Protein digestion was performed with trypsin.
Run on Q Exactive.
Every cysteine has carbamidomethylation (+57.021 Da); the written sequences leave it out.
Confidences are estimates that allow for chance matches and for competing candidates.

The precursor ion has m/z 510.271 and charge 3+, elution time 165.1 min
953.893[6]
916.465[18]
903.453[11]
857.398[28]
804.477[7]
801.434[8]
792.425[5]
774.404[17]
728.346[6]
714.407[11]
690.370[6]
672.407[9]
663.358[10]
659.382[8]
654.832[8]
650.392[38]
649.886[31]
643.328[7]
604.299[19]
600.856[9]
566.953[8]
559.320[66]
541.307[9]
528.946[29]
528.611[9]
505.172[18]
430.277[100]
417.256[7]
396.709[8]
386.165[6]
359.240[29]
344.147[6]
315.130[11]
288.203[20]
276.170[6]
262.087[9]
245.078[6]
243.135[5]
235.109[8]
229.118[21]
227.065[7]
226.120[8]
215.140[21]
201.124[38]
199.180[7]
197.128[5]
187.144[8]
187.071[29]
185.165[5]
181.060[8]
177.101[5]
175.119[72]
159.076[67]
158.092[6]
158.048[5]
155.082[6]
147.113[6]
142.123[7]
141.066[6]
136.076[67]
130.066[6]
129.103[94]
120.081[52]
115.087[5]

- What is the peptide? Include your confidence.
  DAQAKVDELEAALR (0.99)

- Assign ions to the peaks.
  y1-17 = 158.092, a2 = 159.076, y1 = 175.119, b2 = 187.071, int. EL-28 = 215.140, int. DE-18 = 227.065, int. EL = 243.135, int. DE = 245.078, y2 = 288.203, b3 = 315.130, int. VDE = 344.147, y3 = 359.240, b4 = 386.165, y4 = 430.277, y5-18 = 541.307, y5 = 559.320, y12-17^2 = 663.358, y6 = 672.407, b8 = 857.398, y8 = 916.465

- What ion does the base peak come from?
  The ion y4 accounts for m/z 430.277: the last 4 residues (AALR), charge 1+.

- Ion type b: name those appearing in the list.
  b2, b3, b4 and b8.

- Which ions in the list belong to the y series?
  y1, y2, y3, y4, y5, y6 and y8.